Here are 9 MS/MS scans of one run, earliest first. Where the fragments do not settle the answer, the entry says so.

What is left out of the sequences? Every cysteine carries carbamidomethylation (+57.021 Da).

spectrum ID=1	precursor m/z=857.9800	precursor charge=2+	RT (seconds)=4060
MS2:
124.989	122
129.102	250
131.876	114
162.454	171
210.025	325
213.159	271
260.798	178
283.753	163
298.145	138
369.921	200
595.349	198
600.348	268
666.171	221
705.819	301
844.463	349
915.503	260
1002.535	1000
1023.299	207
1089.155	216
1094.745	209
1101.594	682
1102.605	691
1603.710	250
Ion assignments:
| m/z | ion |
|---|---|
| 844.463 | y8+ |
| 915.503 | y9+ |
| 1002.535 | y10+ |
| 1101.594 | y11+ |
| 213.159 | b2+ |
| 129.102 | y1-H2O+ |
| 595.349 | b6-H2O+ |
| 1102.605 | y11+ isotope |
First choice: VLEATVVSAGAGLRNEK picked at isotope +1
Chance of being right: 90%
Not ruled out: nothing close

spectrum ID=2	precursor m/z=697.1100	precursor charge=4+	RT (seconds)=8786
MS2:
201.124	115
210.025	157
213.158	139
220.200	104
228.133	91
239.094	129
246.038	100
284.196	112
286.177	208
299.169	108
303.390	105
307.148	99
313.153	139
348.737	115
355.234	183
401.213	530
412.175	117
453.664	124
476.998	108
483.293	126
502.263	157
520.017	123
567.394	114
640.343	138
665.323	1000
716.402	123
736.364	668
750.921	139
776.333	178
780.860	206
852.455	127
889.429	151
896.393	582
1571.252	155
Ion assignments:
| m/z | ion |
|---|---|
| 401.213 | y3+ |
| 502.263 | y4+ |
| 665.323 | y5+ |
| 736.364 | y6+ |
| 896.393 | y7+ |
| 213.158 | b2+ |
| 483.293 | b5+ |
| 228.133 | int(VQ) |
| 286.177 | int(ALT) |
| 299.169 | int(VQA) |
First choice: LVQAALAPIMDETHALTICAYTPER picked at isotope +1
Chance of being right: 90%
Not ruled out: nothing close

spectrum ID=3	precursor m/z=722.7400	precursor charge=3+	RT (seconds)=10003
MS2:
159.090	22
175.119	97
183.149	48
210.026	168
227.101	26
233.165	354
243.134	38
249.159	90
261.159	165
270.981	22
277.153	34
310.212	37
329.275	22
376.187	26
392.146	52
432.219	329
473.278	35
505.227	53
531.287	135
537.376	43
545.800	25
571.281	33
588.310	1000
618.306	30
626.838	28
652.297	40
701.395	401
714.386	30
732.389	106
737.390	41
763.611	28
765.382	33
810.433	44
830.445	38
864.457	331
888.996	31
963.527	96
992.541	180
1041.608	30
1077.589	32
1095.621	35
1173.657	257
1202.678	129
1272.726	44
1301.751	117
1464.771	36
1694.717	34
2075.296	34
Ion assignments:
| m/z | ion |
|---|---|
| 175.119 | y1+ |
| 432.219 | y4+ |
| 531.287 | y5+ |
| 588.310 | y6+ |
| 701.395 | y7+ |
| 864.457 | y8+ |
| 963.527 | y9+ |
| 1173.657 | y11+ |
| 1272.726 | y12+ |
| 261.159 | b2+ |
| 505.227 | b4+ |
| 652.297 | b5+ |
| 765.382 | b6+ |
| 992.541 | b8+ |
| 1202.678 | b10+ |
| 1301.751 | b11+ |
| 571.281 | y6-NH3+ |
| 233.165 | a2+ |
| 737.390 | a6+ |
| 243.134 | int(IE) |
| 249.159 | int(YI-CO) |
| 277.153 | int(YI) |
| 310.212 | int(VPI) |
| 376.187 | int(DFI) |
| 392.146 | int(EDF) |
| 473.278 | int(PIVY) |
First choice: FIEDFIKVPIVYIGVGAER picked at isotope +1
Chance of being right: 99%
Not ruled out: nothing close

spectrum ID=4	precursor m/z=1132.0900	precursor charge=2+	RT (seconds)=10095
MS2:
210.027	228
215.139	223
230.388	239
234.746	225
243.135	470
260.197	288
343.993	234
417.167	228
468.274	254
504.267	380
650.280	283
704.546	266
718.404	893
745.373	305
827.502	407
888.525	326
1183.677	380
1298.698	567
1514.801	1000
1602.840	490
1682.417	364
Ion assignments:
| m/z | ion |
|---|---|
| 260.197 | y2+ |
| 504.267 | y4+ |
| 718.404 | y6+ |
| 1183.677 | y11+ |
| 1298.698 | y12+ |
| 1514.801 | y14+ |
| 243.135 | b2+ |
| 215.139 | a2+ |
First choice: ELLTGFSSEDGPIVVTIDEIK picked at isotope +1
Chance of being right: 90%
Not ruled out: nothing close

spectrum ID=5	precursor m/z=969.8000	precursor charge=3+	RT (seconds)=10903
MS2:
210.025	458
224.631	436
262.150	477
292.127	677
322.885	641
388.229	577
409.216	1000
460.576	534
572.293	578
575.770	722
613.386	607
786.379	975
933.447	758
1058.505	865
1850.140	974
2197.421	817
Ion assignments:
| m/z | ion |
|---|---|
| 262.150 | y2+ |
| 409.216 | y3+ |
| 786.379 | y6+ |
| 933.447 | y7+ |
First choice: VKYSITDALVYQFEDNSFDYVFSR picked at isotope +1
Chance of being right: 50%
Not ruled out: VKYSITDALVYQ[Deamidated]FEDNSFDYVFSR, probability 5%; none of these, probability 45%

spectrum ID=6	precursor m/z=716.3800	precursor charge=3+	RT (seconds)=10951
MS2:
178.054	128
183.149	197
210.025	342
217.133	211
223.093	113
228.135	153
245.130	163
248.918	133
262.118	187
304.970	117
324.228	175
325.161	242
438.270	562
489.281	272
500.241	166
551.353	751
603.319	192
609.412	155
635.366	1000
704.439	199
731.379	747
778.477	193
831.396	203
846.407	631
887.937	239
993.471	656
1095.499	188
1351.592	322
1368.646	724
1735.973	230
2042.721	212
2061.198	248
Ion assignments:
| m/z | ion |
|---|---|
| 489.281 | y4+ |
| 603.319 | y5+ |
| 731.379 | y6+ |
| 846.407 | y7+ |
| 993.471 | y8+ |
| 1368.646 | y11+ |
| 228.135 | b3+ |
| 438.270 | b5+ |
| 551.353 | b6+ |
| 778.477 | b8+ |
| 1351.592 | y11-NH3+ |
| 217.133 | int(PF-CO) |
| 245.130 | int(PF) |
| 324.228 | int(PLI) |
First choice: AGVPLINIPFMFDQNLNSR picked at isotope +1
Chance of being right: 99%
Not ruled out: nothing close

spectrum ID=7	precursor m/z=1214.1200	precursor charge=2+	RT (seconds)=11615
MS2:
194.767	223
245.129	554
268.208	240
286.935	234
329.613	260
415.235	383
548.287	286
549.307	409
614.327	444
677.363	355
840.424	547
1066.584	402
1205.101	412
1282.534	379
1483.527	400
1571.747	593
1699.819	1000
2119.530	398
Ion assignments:
| m/z | ion |
|---|---|
| 549.307 | y5+ |
| 677.363 | y6+ |
| 840.424 | y7+ |
| 1066.584 | y9+ |
| 1571.747 | y14+ |
| 1699.819 | y15+ |
| 614.327 | b5+ |
| 1205.101 | precursor-NH3++ |
First choice: ITWNVIKDSMGDLIYQLSAMK picked at isotope +1
Chance of being right: 90%
Not ruled out: nothing close

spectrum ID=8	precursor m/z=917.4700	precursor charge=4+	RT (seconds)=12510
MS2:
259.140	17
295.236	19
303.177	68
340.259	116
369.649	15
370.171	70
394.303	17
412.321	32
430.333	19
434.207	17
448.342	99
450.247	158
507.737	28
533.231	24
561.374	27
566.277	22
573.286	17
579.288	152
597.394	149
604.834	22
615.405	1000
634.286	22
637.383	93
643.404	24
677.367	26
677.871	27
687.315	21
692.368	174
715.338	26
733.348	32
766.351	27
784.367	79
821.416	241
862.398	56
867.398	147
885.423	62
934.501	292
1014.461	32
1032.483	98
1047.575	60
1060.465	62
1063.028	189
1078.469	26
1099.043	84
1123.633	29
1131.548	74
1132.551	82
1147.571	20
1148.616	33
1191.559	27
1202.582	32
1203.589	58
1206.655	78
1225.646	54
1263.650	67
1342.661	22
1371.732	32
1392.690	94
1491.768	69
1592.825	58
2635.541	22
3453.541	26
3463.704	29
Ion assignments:
| m/z | ion |
|---|---|
| 303.177 | y3+ |
| 450.247 | y4+ |
| 579.288 | y5+ |
| 692.368 | y6+ |
| 821.416 | y7+ |
| 934.501 | y8+ |
| 1047.575 | y9+ |
| 1148.616 | y10+ |
| 1263.650 | y11+ |
| 1392.690 | y12+ |
| 1491.768 | y13+ |
| 1592.825 | y14+ |
| 1063.028 | y19++ |
| 340.259 | b3+ |
| 1123.633 | b11+ |
| 1371.732 | b13+ |
| 1206.655 | b12-H2O+ |
| 370.171 | int(PSGQ) |
| 533.231 | int(PSGQY) |
| 634.286 | int(PSGQYT) |
First choice: ILLPPSACGTITFVAPSGQYTVEDTLLELEFAGR picked at isotope +1
Chance of being right: 85%
Not ruled out: ILLPPSACGTITFVAPSGQ[Deamidated]YTVEDTLLELEFAGR, probability 5%

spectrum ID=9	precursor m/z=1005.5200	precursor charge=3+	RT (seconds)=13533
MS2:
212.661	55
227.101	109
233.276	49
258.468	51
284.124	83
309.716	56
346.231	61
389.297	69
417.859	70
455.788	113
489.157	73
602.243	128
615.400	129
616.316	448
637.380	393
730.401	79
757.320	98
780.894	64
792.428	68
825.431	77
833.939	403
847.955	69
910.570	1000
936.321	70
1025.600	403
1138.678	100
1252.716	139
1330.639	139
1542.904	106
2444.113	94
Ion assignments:
| m/z | ion |
|---|---|
| 910.570 | y8+ |
| 455.788 | y8++ |
| 1025.600 | y9+ |
| 1138.678 | y10+ |
| 1252.716 | y11+ |
| 833.939 | y15++ |
| 825.431 | y15-NH3++ |
| 489.157 | b4-NH3+ |
| 602.243 | b5-NH3+ |
| 1330.639 | b12-NH3+ |
| 227.101 | int(PE) |
| 284.124 | int(PEG) |
First choice: QFDDLLKEMGGLPEGMNLDPELLAVLR picked at isotope +1
Chance of being right: 50%
Not ruled out: Q[Deamidated]FDDLLKEMGGLPEGMNLDPELLAVLR, probability 5%; none of these, probability 45%

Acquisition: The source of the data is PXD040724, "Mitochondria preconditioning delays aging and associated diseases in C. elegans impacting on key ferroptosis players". This one is from Caenorhabditis elegans. The study asks whether mild iron depletion, through frataxin silencing or the iron chelator bipyridine, protects C. elegans against hypoxia-, age- and proteotoxicity-induced neuromuscular decline, possibly by counteracting ferroptosis. Proteomics of worm lysates was used to examine the mechanism. Conditions of this sample: material: whole worms; extract: tryptic digest of worm lysate. The proteins underwent trypsin digestion. Instrument of acquisition: Q Exactive.